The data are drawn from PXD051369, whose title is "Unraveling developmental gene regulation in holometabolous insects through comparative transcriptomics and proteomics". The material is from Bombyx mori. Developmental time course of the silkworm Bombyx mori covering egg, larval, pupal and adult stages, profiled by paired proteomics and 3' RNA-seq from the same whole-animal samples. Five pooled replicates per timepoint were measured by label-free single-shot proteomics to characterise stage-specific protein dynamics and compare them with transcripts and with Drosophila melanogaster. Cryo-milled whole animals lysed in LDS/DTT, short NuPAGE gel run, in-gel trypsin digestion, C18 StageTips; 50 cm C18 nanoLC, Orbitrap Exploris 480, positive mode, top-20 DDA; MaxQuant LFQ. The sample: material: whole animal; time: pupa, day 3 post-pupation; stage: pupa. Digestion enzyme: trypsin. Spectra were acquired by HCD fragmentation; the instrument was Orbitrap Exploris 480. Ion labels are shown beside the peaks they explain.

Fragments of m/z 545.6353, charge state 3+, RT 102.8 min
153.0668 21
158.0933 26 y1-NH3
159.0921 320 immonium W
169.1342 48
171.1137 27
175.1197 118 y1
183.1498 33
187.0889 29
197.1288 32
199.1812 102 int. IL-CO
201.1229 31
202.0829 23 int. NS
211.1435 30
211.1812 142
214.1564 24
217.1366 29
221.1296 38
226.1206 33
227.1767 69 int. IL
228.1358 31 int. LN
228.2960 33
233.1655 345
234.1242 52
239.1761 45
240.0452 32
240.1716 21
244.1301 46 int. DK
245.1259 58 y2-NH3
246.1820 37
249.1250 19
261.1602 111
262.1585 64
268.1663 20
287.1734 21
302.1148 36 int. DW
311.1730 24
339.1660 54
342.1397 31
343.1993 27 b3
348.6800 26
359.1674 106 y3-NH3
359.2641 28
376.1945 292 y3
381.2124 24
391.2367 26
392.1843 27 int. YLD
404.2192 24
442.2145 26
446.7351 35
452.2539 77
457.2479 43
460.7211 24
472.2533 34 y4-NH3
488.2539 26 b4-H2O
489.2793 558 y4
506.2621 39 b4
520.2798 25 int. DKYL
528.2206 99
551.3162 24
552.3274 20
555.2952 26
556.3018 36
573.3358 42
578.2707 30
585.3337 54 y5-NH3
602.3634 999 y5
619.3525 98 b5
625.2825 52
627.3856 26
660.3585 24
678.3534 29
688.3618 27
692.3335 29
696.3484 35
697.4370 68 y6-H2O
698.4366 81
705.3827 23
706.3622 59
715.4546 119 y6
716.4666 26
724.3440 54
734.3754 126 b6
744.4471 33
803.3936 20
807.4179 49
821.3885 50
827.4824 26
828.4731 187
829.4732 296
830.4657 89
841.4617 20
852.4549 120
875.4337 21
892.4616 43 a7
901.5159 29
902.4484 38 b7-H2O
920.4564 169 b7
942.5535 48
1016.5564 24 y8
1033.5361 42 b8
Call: VDKYLDWILLNSR (firm)
Elemental formula: C76H119N19O21; Calculated mass: 1633.8828 Da; Error: +0.8 ppm; Explained intensity: 52%; Bonds covered: 9 of 12; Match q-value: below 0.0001; Observed mass: 1633.884 Da; Residues the ladder does not order: V1-K3, N11-S12